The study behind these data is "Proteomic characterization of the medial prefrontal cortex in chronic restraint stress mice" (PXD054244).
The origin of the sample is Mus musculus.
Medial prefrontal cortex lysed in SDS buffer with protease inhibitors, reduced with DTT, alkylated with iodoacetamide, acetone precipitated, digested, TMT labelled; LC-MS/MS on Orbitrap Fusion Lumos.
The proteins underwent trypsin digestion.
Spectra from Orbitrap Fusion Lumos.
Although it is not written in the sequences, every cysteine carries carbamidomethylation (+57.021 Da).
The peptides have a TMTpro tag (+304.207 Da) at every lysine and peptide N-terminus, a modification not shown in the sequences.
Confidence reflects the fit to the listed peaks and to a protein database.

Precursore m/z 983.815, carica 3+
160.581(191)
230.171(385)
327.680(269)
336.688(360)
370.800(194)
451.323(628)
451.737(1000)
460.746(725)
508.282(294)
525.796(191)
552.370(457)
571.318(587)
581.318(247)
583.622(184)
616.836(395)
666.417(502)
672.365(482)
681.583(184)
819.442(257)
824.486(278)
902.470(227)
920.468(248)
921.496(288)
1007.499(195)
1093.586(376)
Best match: EHTFTIQAYDCGEGPDGTNTK
Confidence in the match: very strong
Modifications: only the fixed ones
Chemical formula: C114[13C]14H195N29[15N]4O44S
Explained intensity: 81%
Bond coverage: 11 of 20
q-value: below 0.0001
Source protein: Calsyntenin-3 (Clstn3, Q99JH7)
Residues: 104-124
Organism: Mus musculus
Peak identities: 451.323 -> y1, 552.370 -> y2, 666.417 -> y3, 824.486 -> y5, 1093.586 -> y8, 571.318 -> b2, 672.365 -> b3, 336.688 -> b3++, 819.442 -> b4, 460.746 -> b5++, 581.318 -> b7++, 616.836 -> b8++, 921.496 -> y6-H2O, 327.680 -> b3-H2O++, 902.470 -> b5-H2O, 451.737 -> b5-H2O++, 508.282 -> b6-H2O++